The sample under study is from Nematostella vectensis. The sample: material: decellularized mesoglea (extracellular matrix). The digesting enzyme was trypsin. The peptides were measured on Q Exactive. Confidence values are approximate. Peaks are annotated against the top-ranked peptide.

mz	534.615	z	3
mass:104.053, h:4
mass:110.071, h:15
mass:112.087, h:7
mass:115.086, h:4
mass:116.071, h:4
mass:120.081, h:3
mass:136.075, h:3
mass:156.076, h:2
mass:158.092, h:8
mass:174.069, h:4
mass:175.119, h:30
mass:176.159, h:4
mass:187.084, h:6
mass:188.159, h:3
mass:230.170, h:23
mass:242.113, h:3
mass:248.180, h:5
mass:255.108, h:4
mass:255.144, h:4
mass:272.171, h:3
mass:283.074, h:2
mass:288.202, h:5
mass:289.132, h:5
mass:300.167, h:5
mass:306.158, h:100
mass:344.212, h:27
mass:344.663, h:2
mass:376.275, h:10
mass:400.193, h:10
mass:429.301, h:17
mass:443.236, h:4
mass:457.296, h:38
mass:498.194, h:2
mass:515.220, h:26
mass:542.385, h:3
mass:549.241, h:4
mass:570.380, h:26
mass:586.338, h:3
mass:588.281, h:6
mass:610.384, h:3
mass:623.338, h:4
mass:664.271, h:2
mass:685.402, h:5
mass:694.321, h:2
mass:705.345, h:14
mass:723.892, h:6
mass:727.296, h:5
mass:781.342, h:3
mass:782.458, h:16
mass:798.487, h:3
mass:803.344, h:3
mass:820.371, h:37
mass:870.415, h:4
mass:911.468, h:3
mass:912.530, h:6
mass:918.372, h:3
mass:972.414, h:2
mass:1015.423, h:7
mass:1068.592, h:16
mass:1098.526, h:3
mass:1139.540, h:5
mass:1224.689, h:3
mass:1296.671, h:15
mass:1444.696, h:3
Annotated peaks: y2 306.158; b2 457.296; y6 820.371; y1 175.119; b1 344.212; internal N(+0.98)DRQ 515.220; b3 570.380; whole tag 230.170; a2 429.301; b5 782.458; b9 1296.671; y5 705.345; internal DRQ 400.193; y1-17 158.092; immonium R-17 112.087; y8-17 1015.423; y2-17 289.132; internal PN(+0.98)DRQD 727.296; immonium M 104.053; y4 549.241; a3 542.385; y6-17 803.344; y7-17 918.372; y5-17^2+ 344.663
Peptide call: (+229.16)-NIIPN(+0.98)DRQDMR
Confidence: almost certain, 99%
Elemental formula: C63[13C]4H113N20[15N]O22S; Monoisotopic mass: 1600.8194 Da; Intensity explained: 71%; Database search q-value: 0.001; Source protein: Nicotinamide N-methyltransferase (NEMVEDRAFT_v1g209258, A7SAG4); Protein's organism: Nematostella vectensis; Residues whose order the peaks leave open: P4-N5, Q8-D9